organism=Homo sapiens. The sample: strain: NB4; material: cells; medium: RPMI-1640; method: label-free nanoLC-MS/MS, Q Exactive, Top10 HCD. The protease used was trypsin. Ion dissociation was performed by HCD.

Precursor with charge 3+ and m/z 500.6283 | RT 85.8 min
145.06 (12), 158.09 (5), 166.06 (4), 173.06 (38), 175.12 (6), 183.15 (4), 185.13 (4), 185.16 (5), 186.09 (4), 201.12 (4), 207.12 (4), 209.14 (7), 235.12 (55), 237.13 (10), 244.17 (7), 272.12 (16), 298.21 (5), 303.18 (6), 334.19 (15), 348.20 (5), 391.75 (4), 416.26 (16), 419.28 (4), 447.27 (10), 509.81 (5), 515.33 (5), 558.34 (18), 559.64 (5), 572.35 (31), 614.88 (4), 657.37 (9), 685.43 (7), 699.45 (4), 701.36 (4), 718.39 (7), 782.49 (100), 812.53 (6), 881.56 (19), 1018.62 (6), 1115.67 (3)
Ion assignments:
y1+ +R 175.12
y2+ +Q 303.18
y3+ +I 416.26
y4+ +V 515.33
y5+ +G 572.35
y6+ +L 685.43
y7+ +P 782.49
y7++ 391.75
y8+ +V 881.56
y9+ +H 1018.62
y9++ 509.81
y10+ +P 1115.67
y10++ 558.34
y11++ +L 614.88
b1+ +[Carbamyl]-E 173.06
b2+ +V 272.12
b6+ 718.39
y1-NH3+ 158.09
a1+ 145.06
int(PH-CO) 207.12
int(HV-CO) 209.14
int(PH) 235.12
int(HV) 237.13
int(PHV) 334.19
int(LPH) 348.20
int(VLPH) 447.27
What it could be:
1. [Carbamyl]-EVLPHVPLGVIQR (0.99)
Modified residues: carbamylation on the N-terminus | Chemical formula: C68H114N20O18 | Theoretical neutral mass: 1498.8620 Da | Explained intensity: 86% | Source protein: Lipid droplet-regulating VLDL assembly factor AUP1 (AUP1, Q9Y679) | Position in protein: 306-318 | Residues the ladder does not order: none